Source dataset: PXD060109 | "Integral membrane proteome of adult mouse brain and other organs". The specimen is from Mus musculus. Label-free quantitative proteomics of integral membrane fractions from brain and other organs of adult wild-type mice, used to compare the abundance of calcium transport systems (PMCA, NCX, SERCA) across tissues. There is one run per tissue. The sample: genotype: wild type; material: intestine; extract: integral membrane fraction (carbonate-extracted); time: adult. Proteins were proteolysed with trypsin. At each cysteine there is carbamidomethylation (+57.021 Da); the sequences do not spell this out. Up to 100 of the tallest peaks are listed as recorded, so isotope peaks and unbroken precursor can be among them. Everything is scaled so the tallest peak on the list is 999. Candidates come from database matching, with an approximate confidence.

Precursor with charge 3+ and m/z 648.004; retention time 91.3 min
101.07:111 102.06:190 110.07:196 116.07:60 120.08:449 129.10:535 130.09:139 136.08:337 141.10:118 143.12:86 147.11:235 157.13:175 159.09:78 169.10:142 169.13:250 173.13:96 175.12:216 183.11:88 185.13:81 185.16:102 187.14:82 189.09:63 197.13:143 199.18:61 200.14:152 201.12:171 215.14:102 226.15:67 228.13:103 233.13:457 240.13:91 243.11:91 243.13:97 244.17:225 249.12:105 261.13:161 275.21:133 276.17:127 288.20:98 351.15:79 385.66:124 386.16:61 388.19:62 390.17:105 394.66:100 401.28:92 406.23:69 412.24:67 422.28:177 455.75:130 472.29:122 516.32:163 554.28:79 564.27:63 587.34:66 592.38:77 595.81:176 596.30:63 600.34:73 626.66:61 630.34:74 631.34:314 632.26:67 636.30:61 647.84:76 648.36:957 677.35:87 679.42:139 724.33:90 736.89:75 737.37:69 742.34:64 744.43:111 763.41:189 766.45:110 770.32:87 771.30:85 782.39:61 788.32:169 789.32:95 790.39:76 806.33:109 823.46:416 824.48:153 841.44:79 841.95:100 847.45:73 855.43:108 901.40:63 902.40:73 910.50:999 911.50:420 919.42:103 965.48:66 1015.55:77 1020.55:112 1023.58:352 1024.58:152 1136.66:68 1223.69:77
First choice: M(+15.99)LENQSSLLSGSSGIFKK
Estimated confidence: 0.99
Next best: nothing close
Modified residues: oxidation on M1
Formula: C83H140N22O29S
Calculated mass: 1940.9877 Da
Matched intensity: 45%
Bonds covered: 14 of 17
Protein match: Monocarboxylate transporter 10 (Slc16a10, Q3U9N9)
Residues: 489-506
Species: Mus musculus
Neutral mass: 1940.990 Da
Annotation: 101.07 -> Q immonium | 102.06 -> E immonium | 120.08 -> F immonium | 129.10 -> y1-H2O | 130.09 -> y1-NH3 | 147.11 -> y1 | 197.13 -> b2-CH4SO | 233.13 -> a2 | 261.13 -> b2 | 275.21 -> y2 | 390.17 -> b3 | 412.24 -> y8++ | 422.28 -> y3 | 455.75 -> y9++ | 592.38 -> y5 | 632.26 -> b5 | 679.42 -> y6 | 742.34 -> b7-CH4SO | 766.45 -> y7 | 788.32 -> b7-H2O | 789.32 -> b7-H2O 13C | 806.33 -> b7 | 823.46 -> y8 | 841.44 -> y16++ | 841.95 -> y16++ 13C | 901.40 -> b8-H2O | 902.40 -> b8-NH3 | 910.50 -> y9 | 911.50 -> y9 13C | 919.42 -> b8 | 1023.58 -> y10 | 1024.58 -> y10 13C | 1136.66 -> y11 | 1223.69 -> y12